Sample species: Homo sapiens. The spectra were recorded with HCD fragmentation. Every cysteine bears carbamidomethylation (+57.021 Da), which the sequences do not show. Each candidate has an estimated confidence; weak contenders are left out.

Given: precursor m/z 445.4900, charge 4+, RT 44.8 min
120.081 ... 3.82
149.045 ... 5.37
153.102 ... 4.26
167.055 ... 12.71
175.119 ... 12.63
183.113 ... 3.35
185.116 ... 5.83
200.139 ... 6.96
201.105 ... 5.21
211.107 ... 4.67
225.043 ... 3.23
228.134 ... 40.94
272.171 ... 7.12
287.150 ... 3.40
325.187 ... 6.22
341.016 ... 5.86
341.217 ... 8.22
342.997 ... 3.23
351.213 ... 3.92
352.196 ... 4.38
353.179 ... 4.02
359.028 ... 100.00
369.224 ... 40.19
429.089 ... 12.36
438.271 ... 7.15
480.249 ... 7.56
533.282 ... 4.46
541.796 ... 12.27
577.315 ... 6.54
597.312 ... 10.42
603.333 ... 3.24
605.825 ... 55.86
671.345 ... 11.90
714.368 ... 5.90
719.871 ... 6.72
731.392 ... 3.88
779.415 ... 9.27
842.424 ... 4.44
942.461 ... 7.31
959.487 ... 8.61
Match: INIPMGAFRPGAGQPPR, 0.99
Modifications: none | Molecular formula: C79H127N25O20S | Theoretical neutral mass: 1777.9410 Da | Error: -5.7 ppm | Matched intensity: 59% | Protein's organism: Homo sapiens | Measured neutral mass: 1777.931 Da
Matched peaks:
120.081 → imm(F)
175.119 → y1
185.116 → y3^2
200.139 → a2
211.107 → b2-NH3
228.134 → b2
272.171 → y2
325.187 → internal-NIP
341.217 → b3
351.213 → y3-H2O
352.196 → y3-NH3
369.224 → y3
438.271 → b4
480.249 → y14^3
533.282 → y10-NH3^2
541.796 → y10^2
577.315 → y11^2
597.312 → y12-NH3^2
605.825 → y12^2
671.345 → y13^2
719.871 → y14^2
779.415 → y8